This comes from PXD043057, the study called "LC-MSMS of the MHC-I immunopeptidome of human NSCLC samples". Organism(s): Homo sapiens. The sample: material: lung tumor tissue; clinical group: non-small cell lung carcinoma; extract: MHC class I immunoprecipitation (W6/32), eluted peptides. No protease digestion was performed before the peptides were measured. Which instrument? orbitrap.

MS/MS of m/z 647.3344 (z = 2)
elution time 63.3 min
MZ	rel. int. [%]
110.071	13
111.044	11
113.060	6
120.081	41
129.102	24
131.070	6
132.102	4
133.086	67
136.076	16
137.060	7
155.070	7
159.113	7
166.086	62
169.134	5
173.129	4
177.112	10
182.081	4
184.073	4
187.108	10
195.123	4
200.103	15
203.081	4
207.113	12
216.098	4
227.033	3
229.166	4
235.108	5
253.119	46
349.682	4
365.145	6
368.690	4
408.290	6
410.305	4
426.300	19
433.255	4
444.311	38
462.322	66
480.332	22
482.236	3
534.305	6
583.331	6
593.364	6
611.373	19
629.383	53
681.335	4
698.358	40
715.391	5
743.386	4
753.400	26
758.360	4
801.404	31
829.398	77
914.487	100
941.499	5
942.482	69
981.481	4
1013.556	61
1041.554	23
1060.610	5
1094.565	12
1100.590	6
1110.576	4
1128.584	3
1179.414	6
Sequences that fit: {"AQLNRDMIVSF": "good, 95%"}
Mods: none
Molecular formula: C56H92N16O17S
Precursor error: -0.4 ppm
Source protein: Derlin-1 (DERL1, Q9BUN8)
Measured neutral mass: 1292.654 Da
Peak assignments: imm F = 120.081 | y1 = 166.086 | b2 = 200.103 | y2-H2O = 235.108 | y2 = 253.119 | b6^2+ = 349.682 | y8-H2O^2+ = 482.236 | b5 = 583.331 | b6-NH3 = 681.335 | b6 = 698.358 | a7 = 801.404 | b7 = 829.398 | a8 = 914.487 | b8 = 942.482 | y8 = 981.481 | a9 = 1013.556 | b9 = 1041.554 | y9 = 1094.565 | a10 = 1100.590 | b10-H2O = 1110.576 | b10 = 1128.584